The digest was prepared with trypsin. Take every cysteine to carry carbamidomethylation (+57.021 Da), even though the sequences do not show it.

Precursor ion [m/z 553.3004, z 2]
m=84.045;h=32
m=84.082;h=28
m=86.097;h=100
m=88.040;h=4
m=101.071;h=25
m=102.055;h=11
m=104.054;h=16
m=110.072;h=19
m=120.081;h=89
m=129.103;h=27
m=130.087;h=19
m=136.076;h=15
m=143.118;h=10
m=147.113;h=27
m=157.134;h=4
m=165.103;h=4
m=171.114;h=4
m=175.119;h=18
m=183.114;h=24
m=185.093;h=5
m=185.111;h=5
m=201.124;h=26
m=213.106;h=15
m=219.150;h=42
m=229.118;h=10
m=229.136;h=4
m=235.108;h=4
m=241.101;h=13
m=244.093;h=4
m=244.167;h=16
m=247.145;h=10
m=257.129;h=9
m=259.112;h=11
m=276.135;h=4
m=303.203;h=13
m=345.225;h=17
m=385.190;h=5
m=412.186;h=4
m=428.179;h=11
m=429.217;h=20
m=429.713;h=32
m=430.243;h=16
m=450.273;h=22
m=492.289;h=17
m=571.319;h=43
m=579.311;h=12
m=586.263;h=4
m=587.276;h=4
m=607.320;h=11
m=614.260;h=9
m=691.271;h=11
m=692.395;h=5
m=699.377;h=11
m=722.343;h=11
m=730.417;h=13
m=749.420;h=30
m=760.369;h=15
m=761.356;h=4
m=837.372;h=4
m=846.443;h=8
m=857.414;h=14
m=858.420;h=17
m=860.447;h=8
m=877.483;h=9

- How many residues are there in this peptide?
  A total of 10 residues.

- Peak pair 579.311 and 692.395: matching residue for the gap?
  The observed gap, 113.084, agrees with the residue mass of leucine or isoleucine (L/I), 113.084.

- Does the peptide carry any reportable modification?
  No, none.

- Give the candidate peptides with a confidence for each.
  LDQGIEFGVK
Confidence: 99%

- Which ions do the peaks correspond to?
  84.045 -> immonium E-H2O; 84.082 -> immonium K-NH3; 86.097 -> immonium L/I; 88.040 -> immonium D; 101.071 -> immonium Q; 102.055 -> immonium E; 120.081 -> immonium F; 129.103 -> y1-H2O; 130.087 -> y1-NH3; 147.113 -> y1; 201.124 -> a2; 229.118 -> b2; 303.203 -> y3; 430.243 -> y8-H2O^2+; 450.273 -> y4; 579.311 -> y5; 692.395 -> y6; 749.420 -> y7; 860.447 -> y8-NH3; 877.483 -> y8

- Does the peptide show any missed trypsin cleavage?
  The peptide contains none.